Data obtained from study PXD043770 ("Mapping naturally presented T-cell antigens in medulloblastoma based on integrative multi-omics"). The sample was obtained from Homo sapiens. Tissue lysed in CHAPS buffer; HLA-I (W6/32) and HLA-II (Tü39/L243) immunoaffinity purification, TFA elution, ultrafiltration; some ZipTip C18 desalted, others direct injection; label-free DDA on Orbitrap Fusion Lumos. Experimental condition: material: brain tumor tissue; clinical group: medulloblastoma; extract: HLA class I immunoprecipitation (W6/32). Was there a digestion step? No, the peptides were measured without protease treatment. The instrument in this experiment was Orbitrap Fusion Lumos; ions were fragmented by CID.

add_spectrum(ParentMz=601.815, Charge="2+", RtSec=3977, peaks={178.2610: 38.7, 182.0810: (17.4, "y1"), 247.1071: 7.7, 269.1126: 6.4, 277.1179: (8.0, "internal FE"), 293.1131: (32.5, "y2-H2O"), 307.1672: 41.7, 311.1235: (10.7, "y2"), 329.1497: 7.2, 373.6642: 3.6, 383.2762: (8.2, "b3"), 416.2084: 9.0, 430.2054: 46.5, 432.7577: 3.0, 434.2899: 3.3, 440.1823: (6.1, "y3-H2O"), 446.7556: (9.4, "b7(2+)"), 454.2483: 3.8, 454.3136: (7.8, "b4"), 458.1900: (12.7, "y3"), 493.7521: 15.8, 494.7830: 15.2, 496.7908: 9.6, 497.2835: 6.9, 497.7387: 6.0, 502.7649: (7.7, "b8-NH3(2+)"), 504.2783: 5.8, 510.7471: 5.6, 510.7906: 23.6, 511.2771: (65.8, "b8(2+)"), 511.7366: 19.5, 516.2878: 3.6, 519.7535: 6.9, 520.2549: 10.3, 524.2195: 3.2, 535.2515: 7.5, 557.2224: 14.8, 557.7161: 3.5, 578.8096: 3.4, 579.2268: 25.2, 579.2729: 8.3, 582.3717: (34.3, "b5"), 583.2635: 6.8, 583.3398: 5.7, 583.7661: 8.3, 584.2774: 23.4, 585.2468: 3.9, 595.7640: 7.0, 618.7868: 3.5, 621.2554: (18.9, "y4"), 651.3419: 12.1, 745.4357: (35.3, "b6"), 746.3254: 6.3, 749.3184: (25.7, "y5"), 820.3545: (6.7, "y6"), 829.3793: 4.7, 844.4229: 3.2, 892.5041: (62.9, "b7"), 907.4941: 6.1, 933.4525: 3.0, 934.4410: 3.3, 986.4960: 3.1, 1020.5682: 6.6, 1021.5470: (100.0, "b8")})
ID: RLLAQYFEY (99%)
Modifications: none
Formula: C58H83N13O15
Share of listed intensity explained: 50%
Bond coverage: 6 of 8
Protein: Clavesin-2 (CLVS2, Q5SYC1)
Protein positions: 70-78
Neutral mass: 1201.615 Da